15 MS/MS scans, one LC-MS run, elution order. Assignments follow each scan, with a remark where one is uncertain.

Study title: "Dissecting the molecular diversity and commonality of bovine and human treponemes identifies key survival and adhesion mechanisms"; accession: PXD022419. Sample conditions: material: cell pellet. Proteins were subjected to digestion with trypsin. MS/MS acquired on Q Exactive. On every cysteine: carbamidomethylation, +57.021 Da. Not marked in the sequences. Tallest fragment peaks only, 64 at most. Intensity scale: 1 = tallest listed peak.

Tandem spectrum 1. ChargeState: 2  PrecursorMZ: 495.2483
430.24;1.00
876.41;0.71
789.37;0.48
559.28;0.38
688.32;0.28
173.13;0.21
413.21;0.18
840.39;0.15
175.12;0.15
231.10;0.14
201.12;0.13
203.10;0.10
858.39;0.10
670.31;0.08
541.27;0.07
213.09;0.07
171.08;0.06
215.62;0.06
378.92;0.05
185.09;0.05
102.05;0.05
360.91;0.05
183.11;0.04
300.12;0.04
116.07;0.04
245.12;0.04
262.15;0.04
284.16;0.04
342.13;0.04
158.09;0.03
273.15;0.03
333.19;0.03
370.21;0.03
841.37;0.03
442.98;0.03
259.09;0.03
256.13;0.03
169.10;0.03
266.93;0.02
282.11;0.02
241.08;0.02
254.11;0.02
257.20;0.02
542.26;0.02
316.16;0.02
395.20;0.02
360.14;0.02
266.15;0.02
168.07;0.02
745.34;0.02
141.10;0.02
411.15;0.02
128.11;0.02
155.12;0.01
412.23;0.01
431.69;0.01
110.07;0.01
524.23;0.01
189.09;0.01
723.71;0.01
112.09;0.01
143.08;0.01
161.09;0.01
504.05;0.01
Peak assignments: 175.12 = y1 +R, 262.15 = y2 +S, 333.19 = y3 +A, 430.24 = y4 +P, 215.62 = y4(2+), 559.28 = y5 +E, 688.32 = y6 +E, 789.37 = y7 +T, 876.41 = y8 +S, 201.12 = b2 +IS, 158.09 = y1-17, 245.12 = y2-17, 316.16 = y3-17, 412.23 = y4-18, 413.21 = y4-17, 541.27 = y5-18, 542.26 = y5-17, 670.31 = y6-18, 858.39 = y8-18, 183.11 = b2-18, 284.16 = b3-18, 173.13 = a2, 141.10 = PA-28 internal, 161.09 = ST-28 internal, 169.10 = PA internal, 171.08 = ST-18 internal, 189.09 = ST internal, 203.10 = TE-28 internal, 213.09 = TE-18 internal, 231.10 = TE internal, 241.08 = EE-18 internal, 256.13 = PAS internal, 259.09 = EE internal, 342.13 = TEE-18 internal, 360.14 = TEE internal, 102.05 = imm(E), 112.09 = imm(R-17)
ID: ISTEEPASR (almost certain, 99%)

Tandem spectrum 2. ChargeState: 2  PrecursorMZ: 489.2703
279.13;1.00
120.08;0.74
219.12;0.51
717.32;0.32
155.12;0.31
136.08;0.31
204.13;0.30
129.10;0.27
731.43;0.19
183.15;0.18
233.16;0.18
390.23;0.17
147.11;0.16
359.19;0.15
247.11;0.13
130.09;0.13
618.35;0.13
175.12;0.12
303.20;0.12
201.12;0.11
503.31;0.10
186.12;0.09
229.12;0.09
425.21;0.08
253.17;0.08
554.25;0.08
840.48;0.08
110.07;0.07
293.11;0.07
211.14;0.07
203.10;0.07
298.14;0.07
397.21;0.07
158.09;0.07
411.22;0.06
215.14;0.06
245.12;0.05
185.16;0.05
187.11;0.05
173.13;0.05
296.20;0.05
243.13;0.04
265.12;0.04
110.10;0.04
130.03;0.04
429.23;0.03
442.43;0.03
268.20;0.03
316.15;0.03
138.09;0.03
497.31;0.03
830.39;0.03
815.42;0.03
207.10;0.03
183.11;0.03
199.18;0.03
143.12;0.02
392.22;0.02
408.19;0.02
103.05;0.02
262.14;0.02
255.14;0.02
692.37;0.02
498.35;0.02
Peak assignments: 147.11 = y1 +K, 204.13 = y2 +G, 303.20 = y3 +V, 390.23 = y4 +S, 503.31 = y5 +I, 618.35 = y6 +D, 731.43 = y7 +I, 247.11 = b2 +M[+15.9949]V, 129.10 = y1-18, 130.09 = y1-17, 186.12 = y2-18, 187.11 = y2-17, 183.11 = b2-64, 296.20 = b3-64, 411.22 = b4-64, 219.12 = a2, 298.14 = DIS-18 internal, 316.15 = DIS internal, 429.23 = IDIS internal
ID: M[+15.9949]VIDISVGK (almost certain, 99%)

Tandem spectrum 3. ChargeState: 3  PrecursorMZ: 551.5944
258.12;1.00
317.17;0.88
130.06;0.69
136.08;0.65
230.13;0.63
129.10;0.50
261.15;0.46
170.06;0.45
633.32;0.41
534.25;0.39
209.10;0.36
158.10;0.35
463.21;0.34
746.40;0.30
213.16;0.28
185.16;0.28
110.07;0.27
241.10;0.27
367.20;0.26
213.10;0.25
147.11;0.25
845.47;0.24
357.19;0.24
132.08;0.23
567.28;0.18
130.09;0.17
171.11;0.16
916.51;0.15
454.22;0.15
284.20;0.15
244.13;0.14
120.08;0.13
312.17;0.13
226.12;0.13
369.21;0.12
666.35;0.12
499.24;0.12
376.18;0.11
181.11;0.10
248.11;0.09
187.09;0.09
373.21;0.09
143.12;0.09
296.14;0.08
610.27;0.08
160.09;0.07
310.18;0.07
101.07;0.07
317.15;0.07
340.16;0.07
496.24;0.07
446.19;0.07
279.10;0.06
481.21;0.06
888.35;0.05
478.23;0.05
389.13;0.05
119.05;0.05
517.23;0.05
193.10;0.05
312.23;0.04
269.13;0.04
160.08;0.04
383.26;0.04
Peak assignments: 147.11 = y1 +K, 310.18 = y2 +Y, 367.20 = y3 +G, 496.24 = y4 +E, 567.28 = y5 +A, 666.35 = y6 +V, 209.10 = b2 +HA, 296.14 = b3 +S, 610.27 = b5 +WQ, 888.35 = b7 +YD, 129.10 = y1-18, 130.09 = y1-17, 478.23 = y4-18, 181.11 = a2, 101.07 = imm(Q), 110.07 = imm(H), 136.08 = imm(Y)
ID: HASWQYDVVAEGYK (almost certain, 99%)
Likely co-fragmented peptide: WAVIVASDNK, 2+, precursor 551.80. Ions: 258.12 = b2, 261.15 = y2, 357.19 = b3, 376.18 = y3, 463.21 = y4, 534.25 = y5, 633.32 = y6, 746.40 = y7, 845.47 = y8, 916.51 = y9

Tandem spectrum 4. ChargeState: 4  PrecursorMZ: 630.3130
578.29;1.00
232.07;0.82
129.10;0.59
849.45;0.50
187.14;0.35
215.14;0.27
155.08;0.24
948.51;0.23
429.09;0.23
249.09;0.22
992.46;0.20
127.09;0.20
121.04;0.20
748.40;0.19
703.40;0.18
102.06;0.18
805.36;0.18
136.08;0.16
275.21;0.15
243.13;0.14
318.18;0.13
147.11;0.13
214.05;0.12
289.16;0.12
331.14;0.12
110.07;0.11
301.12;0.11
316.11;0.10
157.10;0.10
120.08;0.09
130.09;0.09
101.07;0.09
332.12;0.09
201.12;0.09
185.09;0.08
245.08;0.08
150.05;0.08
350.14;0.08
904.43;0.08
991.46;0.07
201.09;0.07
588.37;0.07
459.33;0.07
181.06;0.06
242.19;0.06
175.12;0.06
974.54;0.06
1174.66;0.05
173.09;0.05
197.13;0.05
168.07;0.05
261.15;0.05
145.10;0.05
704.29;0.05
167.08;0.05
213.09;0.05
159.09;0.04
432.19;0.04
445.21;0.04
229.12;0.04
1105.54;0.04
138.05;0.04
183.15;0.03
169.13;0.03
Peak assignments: 147.11 = y1 +K, 275.21 = y2 +K, 459.33 = y4 +AL, 588.37 = y5 +E, 703.40 = y6 +D, 974.54 = y9 +GTI, 1174.66 = y11 +SI, 249.09 = b2 +TM[+15.9949], 350.14 = b3 +T, 129.10 = y1-18, 130.09 = y1-17, 185.09 = b2-64, 332.12 = b3-18, 445.21 = b4-18, 102.06 = imm(E), 110.07 = imm(H)
ID: TM[+15.9949]TIETAEEANHSIGTIDEALKK (highly likely, 90%)

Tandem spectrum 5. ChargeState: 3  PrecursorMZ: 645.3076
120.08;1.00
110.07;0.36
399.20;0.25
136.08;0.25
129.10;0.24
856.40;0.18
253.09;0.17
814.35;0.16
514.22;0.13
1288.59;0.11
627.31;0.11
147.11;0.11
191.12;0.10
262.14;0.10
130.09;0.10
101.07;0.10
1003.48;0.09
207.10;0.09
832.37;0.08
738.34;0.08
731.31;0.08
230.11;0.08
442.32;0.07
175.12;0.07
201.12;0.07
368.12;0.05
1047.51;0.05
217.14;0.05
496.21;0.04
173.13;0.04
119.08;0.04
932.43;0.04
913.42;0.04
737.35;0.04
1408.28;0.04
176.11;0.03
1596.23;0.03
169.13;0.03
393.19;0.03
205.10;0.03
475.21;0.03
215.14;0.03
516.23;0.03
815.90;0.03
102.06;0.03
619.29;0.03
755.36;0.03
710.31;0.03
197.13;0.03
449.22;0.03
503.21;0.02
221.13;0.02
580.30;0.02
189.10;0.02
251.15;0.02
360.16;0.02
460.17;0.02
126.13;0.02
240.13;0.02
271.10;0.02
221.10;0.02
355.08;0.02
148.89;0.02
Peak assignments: 147.11 = y1 +K, 262.14 = y2 +D, 399.20 = y3 +H, 514.22 = y4 +D, 627.31 = y5 +I, 755.36 = y6 +Q, 856.40 = y7 +T, 1003.48 = y8 +F, 503.21 = b4, 731.31 = b6 +LD, 832.37 = b7 +T, 129.10 = y1-18, 130.09 = y1-17, 496.21 = y4-18, 737.35 = y6-18, 738.34 = y6-17, 814.35 = b7-18, 913.42 = b8-18, 191.12 = a2, 173.13 = TV-28 internal, 201.12 = TV internal, 230.11 = TQ internal, 251.15 = HL internal, 253.09 = DH internal, 368.12 = DHD internal, 101.07 = imm(Q), 110.07 = imm(H), 120.08 = imm(F)
ID: AFM[+15.9949]HLDTVFTQIDHDK (almost certain, 99%)

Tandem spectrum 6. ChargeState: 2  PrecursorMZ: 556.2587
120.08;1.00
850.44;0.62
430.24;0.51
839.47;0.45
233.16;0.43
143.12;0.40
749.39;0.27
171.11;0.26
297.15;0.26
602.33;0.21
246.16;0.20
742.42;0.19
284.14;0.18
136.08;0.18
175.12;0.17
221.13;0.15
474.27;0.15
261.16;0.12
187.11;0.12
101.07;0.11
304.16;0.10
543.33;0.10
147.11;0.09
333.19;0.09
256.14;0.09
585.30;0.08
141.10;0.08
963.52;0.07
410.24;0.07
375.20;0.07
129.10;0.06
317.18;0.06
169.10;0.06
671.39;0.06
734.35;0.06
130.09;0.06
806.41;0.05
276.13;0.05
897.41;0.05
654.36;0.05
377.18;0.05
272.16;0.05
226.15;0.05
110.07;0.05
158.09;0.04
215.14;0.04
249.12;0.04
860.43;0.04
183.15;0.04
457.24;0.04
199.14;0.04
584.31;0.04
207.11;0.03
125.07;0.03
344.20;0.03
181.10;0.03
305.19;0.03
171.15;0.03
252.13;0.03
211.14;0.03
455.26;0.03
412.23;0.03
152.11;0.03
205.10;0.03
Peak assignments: 175.12 = y1 +R, 304.16 = y2 +E, 734.35 = y6, 897.41 = y7 +Y, 158.09 = y1-17, 187.11 = a2, 136.08 = imm(Y)
ID: DVYALMDER (highly likely, 90%)
Likely co-fragmented peptide: GLTPAQLPWK, 2+, precursor 555.82. Ions: 147.11 = y1, 171.11 = b2, 272.16 = b3, 333.19 = y2, 430.24 = y3, 543.33 = y4, 671.39 = y5, 742.42 = y6, 839.47 = y7

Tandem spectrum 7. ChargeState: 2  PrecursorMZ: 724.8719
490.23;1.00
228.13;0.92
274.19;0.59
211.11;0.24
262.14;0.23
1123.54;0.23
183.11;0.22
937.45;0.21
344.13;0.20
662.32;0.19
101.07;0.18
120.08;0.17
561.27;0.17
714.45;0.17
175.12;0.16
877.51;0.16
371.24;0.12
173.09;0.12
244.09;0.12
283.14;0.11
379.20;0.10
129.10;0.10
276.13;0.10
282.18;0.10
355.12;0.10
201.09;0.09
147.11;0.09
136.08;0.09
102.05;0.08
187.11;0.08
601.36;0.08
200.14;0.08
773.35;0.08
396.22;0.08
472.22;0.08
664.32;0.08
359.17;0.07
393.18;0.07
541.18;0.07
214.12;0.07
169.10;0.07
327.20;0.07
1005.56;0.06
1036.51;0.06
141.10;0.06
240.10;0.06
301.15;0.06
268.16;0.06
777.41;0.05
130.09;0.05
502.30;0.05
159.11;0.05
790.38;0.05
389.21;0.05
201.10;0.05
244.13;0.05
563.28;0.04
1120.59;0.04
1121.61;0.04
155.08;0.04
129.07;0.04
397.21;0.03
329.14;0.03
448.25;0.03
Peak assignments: 175.12 = y1 +R, 274.19 = y2 +V, 389.21 = y3 +D, 502.30 = y4 +I, 601.36 = y5 +V, 714.45 = y6 +L, 877.51 = y7 +Y, 1005.56 = y8 +Q, 1120.59 = y9 +D, 201.09 = b2 +AE, 329.14 = b3 +Q, 173.09 = a2, 301.15 = a3, 101.07 = imm(Q), 102.05 = imm(E), 136.08 = imm(Y)
ID: AEQDQYLVIDVR (almost certain, 99%)
Likely co-fragmented peptide: LNVSVFQTAPMDK, 2+, precursor 725.37. Ions: 147.11 = y1, 228.13 = b2, 262.14 = y2, 327.20 = b3, 393.18 = y3, 490.23 = y4, 561.27 = y5, 662.32 = y6, 937.45 = y8, 1036.51 = y9, 1123.54 = y10

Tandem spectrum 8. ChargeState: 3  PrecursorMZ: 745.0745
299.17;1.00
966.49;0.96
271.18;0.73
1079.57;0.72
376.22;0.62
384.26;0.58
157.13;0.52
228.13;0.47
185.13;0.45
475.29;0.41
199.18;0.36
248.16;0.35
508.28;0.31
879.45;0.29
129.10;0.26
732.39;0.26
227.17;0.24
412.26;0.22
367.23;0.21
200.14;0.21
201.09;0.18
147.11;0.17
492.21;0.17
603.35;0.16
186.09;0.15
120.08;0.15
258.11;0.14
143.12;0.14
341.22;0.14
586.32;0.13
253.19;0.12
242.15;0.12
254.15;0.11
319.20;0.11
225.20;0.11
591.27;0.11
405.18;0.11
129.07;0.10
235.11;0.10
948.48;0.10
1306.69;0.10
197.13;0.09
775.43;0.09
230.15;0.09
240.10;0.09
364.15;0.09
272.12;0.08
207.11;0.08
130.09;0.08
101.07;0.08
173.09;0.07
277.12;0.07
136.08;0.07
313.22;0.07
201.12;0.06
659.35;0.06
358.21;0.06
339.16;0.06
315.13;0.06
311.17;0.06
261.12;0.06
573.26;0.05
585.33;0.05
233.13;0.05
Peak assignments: 147.11 = y1 +K, 248.16 = y2 +T, 508.28 = y4 +PY, 775.43 = y7 +PAV, 227.17 = b2 +IL, 129.10 = y1-18, 130.09 = y1-17, 230.15 = y2-18, 199.18 = a2, 136.08 = imm(Y)
ID: ILAEAAGADLYEIKPAVPYTK (highly likely, 90%)
Likely co-fragmented peptide: LAGGIISFEQVGATK, 2+, precursor 745.91. Ions: 185.13 = b2, 242.15 = b3, 299.17 = b4, 319.20 = y3, 376.22 = y4, 412.26 = b5, 475.29 = y5, 603.35 = y6, 732.39 = y7, 879.45 = y8, 966.49 = y9, 1079.57 = y10, 1306.69 = y13

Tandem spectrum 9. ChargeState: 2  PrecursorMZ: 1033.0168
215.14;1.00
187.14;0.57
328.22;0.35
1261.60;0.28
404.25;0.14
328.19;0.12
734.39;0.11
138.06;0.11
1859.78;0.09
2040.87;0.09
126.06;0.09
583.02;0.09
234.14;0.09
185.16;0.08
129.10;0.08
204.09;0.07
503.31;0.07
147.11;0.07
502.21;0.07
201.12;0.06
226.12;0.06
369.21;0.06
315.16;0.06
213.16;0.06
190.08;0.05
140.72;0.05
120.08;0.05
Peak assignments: 147.11 = y1 +K, 234.14 = y2 +S, 404.25 = y4 +GI, 503.31 = y5 +V, 734.39 = y8 +SSG, 1261.60 = y13, 215.14 = b2 +TL, 328.22 = b3 +L, 129.10 = y1-18, 187.14 = a2, 185.16 = LV-28 internal, 201.12 = IS internal, 213.16 = LV internal, 328.19 = LVD internal, 120.08 = imm(F)
ID: TLLVDFDPQGNMSSGVGISK (highly likely, 90%)

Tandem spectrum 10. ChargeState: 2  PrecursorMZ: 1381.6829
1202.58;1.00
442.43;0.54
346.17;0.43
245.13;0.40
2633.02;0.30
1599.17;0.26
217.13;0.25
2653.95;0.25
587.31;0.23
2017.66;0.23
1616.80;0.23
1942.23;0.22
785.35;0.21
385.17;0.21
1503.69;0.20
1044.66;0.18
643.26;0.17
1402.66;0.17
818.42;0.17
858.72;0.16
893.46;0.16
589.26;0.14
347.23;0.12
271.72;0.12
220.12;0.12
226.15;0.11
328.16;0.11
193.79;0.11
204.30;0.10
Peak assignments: 347.23 = y3 +TVK, 818.42 = y8, 1202.58 = y12, 1402.66 = y14 +AE, 1503.69 = y15 +T, 1616.80 = y16 +I, 328.16 = PFT-18 internal, 346.17 = PFT internal, 587.31 = PFTGAL internal, 643.26 = PATDEE internal
ID: TLDPFTGALTEITAEPATDEEAAATVK (about even, 60%)

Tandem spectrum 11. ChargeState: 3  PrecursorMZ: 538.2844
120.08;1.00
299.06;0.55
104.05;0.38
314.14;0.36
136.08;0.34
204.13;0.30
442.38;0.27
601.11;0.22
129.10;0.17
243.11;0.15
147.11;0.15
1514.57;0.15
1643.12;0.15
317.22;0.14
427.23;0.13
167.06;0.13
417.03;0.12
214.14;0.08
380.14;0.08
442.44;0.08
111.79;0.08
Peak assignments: 147.11 = y1 +K, 204.13 = y2 +G, 317.22 = y3 +L, 243.11 = b2 +NQ, 314.14 = b3 +A, 427.23 = b4 +L, 129.10 = y1-18, 380.14 = DTY internal, 104.05 = imm(M), 120.08 = imm(F), 136.08 = imm(Y)
ID: NQALVFMDTYILGK (highly likely, 90%)

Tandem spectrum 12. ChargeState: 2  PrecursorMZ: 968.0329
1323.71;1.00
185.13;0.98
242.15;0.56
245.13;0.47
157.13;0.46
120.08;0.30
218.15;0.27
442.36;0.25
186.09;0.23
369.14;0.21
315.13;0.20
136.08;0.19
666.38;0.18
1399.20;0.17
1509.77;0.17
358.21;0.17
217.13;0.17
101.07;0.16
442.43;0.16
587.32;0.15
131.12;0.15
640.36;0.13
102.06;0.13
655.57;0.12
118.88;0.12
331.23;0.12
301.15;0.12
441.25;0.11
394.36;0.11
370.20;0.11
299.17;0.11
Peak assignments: 218.15 = y2 +AK, 331.23 = y3 +I, 666.38 = y6 +TSF, 1323.71 = y12, 1509.77 = y14 +GE, 185.13 = b2 +AL, 157.13 = a2, 186.09 = QG internal, 217.13 = PF-28 internal, 242.15 = LQ internal, 245.13 = PF internal, 299.17 = LQG internal, 301.15 = TQA internal, 315.13 = QGE internal, 358.21 = PFL internal, 587.32 = PFLTQ internal, 101.07 = imm(Q), 102.06 = imm(E), 120.08 = imm(F)
ID: ALLQGEPFLTQATSFIAK (highly likely, 90%)

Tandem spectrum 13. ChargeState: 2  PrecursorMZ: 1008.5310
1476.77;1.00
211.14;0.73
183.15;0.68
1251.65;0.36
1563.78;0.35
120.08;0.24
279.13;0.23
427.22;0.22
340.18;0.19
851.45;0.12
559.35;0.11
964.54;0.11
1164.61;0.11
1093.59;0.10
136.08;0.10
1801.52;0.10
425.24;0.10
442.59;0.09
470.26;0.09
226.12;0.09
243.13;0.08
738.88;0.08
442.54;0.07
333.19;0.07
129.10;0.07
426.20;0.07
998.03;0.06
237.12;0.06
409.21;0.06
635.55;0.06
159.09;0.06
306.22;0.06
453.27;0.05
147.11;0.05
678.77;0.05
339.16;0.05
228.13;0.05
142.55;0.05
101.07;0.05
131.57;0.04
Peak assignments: 333.19 = y3 +TGR, 559.35 = y5 +LL, 851.45 = y7 +YE, 964.54 = y8 +I, 1093.59 = y9 +E, 1164.61 = y10 +A, 1251.65 = y11 +S, 1476.77 = y13 +PQ, 738.88 = y13(2+), 1563.78 = y14 +S, 211.14 = b2 +IP, 453.27 = b4 +IE, 306.22 = b3-18, 183.15 = a2, 226.12 = PQ internal, 243.13 = IE internal, 340.18 = PIE internal, 427.22 = PIES internal, 101.07 = imm(Q), 136.08 = imm(Y)
ID: IPIESPQSAEIYELLTGR (almost certain, 99%)

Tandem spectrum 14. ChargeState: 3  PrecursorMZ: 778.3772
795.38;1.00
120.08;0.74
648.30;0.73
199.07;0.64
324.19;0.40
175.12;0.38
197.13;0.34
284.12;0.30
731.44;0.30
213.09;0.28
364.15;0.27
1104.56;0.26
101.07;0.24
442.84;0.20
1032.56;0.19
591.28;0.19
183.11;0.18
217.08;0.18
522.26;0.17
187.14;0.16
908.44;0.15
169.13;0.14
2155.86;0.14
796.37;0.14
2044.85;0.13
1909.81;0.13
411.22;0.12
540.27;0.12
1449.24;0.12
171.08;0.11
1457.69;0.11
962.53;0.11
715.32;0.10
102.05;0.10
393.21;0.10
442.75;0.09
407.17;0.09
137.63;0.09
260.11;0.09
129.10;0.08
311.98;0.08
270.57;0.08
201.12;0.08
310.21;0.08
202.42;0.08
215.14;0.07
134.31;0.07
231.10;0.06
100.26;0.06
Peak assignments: 175.12 = y1 +R, 591.28 = y6, 648.30 = y7 +G, 795.38 = y8 +F, 908.44 = y9 +I, 1104.56 = y11 +PV, 324.19 = b3 +[-17.0265]-QVI, 411.22 = b4 +S, 540.27 = b5 +E, 393.21 = b4-18, 522.26 = b5-18, 183.11 = a2, 169.13 = PV-28 internal, 197.13 = PV internal, 199.07 = SE-18 internal, 201.12 = IS internal, 213.09 = PD internal, 217.08 = SE internal, 260.11 = MQ internal, 284.12 = PDA internal, 310.21 = PVI internal, 364.15 = SEF internal, 407.17 = FMQ internal, 101.07 = imm(Q), 102.05 = imm(E), 120.08 = imm(F)
ID: [-17.0265]-QVISEFMQPDAPVIFGSSAGNR (highly likely, 90%)

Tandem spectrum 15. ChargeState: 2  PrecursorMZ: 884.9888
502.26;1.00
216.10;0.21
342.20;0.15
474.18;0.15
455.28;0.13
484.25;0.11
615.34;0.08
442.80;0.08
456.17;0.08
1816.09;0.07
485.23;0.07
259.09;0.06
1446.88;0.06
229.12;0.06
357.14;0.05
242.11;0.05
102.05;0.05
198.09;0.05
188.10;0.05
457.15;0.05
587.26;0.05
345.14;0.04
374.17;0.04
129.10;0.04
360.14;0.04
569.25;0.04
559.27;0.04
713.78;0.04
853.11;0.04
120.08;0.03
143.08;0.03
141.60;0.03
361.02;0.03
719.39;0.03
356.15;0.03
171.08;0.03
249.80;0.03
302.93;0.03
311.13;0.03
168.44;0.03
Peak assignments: 502.26 = y5, 615.34 = y6 +L, 216.10 = b2 +NT, 345.14 = b3 +E, 474.18 = b4 +E, 587.26 = b5 +I, 129.10 = y1-18, 484.25 = y5-18, 485.23 = y5-17, 198.09 = b2-18, 456.17 = b4-18, 457.15 = b4-17, 569.25 = b5-18, 188.10 = a2, 559.27 = a5, 229.12 = LD internal, 242.11 = PGS internal, 259.09 = EE internal, 342.20 = LLD internal, 356.15 = PGSN internal, 455.28 = ILLD internal, 102.05 = imm(E)
ID: NTEEILLDLLLPGSNK (highly likely, 90%)